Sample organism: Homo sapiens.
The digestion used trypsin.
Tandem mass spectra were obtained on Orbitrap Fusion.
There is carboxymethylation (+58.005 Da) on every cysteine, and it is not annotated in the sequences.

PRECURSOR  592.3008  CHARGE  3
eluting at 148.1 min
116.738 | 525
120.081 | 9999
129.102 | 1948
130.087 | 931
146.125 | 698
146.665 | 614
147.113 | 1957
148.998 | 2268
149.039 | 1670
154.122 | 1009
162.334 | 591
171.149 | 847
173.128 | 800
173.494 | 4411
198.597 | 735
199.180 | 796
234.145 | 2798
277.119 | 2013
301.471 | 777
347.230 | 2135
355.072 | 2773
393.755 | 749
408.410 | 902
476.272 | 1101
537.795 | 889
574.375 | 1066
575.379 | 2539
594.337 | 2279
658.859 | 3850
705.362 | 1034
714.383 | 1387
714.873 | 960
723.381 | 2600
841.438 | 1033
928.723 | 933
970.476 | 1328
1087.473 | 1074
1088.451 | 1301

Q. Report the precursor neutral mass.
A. 1773.881 Da; that is (m/z − 1.00728) times 3.

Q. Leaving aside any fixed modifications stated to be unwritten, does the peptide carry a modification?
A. Yes, the peptide carries cyclisation to pyroglutamate on the N-terminus.

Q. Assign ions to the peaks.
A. 147.113 = y(1) +K; 234.145 = y(2) +S; 347.230 = y(3) +L; 476.272 = y(4) +E; 537.795 = y(9)^2+; 594.337 = y(10)^2+ +L; 658.859 = y(11)^2+ +E; 723.381 = y(12)^2+ +E; 1087.473 = b(9); 129.102 = y(1)-H2O; 130.087 = y(1)-NH3; 714.873 = y(12)-NH3^2+; 277.119 = FE internal; 120.081 = Imm-F

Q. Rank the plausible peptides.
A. (-17.03)-QAFEELRDDLVELSK
Assignment confidence: 99%

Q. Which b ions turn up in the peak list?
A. b9.

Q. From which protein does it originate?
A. Pumilio homolog 3 (PUM3, Q15397), residues 197 to 211.